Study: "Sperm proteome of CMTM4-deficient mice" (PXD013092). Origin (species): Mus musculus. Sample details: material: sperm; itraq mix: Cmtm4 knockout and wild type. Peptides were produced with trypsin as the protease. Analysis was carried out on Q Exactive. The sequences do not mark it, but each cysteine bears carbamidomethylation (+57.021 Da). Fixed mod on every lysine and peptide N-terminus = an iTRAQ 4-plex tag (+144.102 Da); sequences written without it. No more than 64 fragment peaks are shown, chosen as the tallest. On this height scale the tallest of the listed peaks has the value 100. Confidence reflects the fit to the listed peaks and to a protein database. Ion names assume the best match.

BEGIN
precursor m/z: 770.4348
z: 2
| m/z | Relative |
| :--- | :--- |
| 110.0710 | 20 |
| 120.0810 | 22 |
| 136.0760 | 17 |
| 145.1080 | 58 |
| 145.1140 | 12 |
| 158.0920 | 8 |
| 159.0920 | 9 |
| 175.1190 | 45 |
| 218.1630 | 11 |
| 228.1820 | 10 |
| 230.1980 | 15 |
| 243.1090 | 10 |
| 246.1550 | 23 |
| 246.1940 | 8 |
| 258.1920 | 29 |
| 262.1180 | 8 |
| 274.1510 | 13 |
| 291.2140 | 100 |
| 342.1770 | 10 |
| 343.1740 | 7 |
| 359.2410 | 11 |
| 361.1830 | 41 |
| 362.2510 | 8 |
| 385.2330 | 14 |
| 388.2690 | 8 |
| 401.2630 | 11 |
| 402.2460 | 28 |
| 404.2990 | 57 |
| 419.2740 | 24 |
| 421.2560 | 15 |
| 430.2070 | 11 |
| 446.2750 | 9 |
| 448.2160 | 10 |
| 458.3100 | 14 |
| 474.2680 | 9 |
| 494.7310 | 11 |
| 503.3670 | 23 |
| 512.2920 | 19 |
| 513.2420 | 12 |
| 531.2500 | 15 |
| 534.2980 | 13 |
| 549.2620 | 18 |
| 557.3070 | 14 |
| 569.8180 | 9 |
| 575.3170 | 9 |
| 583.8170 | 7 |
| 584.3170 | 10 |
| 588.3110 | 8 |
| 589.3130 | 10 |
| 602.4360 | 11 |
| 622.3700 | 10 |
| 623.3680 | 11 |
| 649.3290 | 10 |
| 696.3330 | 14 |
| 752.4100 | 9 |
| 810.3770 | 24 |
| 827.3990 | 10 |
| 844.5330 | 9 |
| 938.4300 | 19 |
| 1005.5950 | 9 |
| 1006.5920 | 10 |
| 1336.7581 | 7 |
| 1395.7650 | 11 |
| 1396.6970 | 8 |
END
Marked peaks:
* 120.0810 = immonium F
* 145.1080 = whole tag
* 218.1630 = a1
* 246.1550 = b1
* 291.2140 = y1
* 342.1770 = int NQV
* 343.1740 = b2-H2O
* 361.1830 = b2
* 404.2990 = y2
* 430.2070 = b3-H2O
* 448.2160 = b3
* 503.3670 = y3
* 531.2500 = b4-H2O
* 549.2620 = b4
* 602.4360 = y4
* 696.3330 = b5
* 810.3770 = b6
* 844.5330 = y6
* 938.4300 = b7
Proposed peptide: TN[Deamidated]STFNQVVLK (confidence 99%)
Mods: deamidation on N2 | Precursor mass error: +0.2 ppm | Explained intensity: 46% | Backbone bonds with an ion: 10 of 10 | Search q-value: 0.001 | Source protein: Large ribosomal subunit protein eL18 (Rpl18, P35980) | Position in protein: 39-49 | Taxon: Mus musculus